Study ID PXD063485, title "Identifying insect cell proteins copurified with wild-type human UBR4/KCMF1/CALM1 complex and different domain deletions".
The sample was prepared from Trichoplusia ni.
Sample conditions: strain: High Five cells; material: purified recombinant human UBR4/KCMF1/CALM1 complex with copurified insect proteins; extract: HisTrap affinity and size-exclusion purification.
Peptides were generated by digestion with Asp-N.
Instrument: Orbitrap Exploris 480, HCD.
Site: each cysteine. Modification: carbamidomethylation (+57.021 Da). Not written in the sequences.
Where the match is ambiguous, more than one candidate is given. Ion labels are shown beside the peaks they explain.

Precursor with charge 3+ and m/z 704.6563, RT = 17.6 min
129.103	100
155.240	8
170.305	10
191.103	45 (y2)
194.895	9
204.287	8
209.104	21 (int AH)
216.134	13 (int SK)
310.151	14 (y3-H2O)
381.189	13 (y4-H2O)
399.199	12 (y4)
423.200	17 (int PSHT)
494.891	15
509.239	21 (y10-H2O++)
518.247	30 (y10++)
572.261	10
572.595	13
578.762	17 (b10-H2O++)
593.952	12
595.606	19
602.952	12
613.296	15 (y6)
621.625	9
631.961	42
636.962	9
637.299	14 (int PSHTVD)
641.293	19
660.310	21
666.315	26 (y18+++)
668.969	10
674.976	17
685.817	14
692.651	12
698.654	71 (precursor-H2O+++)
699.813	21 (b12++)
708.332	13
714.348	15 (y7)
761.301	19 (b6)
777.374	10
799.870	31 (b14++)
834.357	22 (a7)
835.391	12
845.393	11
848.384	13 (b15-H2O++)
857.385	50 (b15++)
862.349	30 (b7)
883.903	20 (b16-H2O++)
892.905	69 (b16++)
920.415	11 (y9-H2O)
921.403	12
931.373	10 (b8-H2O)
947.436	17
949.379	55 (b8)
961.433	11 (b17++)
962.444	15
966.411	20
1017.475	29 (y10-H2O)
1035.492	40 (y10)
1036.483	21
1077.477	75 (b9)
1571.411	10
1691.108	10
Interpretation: DTRCNNTSKPSHTVDAHTA
Confidence in the match: 99%
Elemental formula: C83H134N30O33S
Backbone bonds with an ion: 11 of 18
From protein: Probable histone-binding protein Caf1 (LOC113509042, A0A7E5X604)
Position in protein: 258-276
Precursor neutral mass: 2110.947 Da
Order not fixed by the main ion series: T2-N6, P10-H12, T18-A19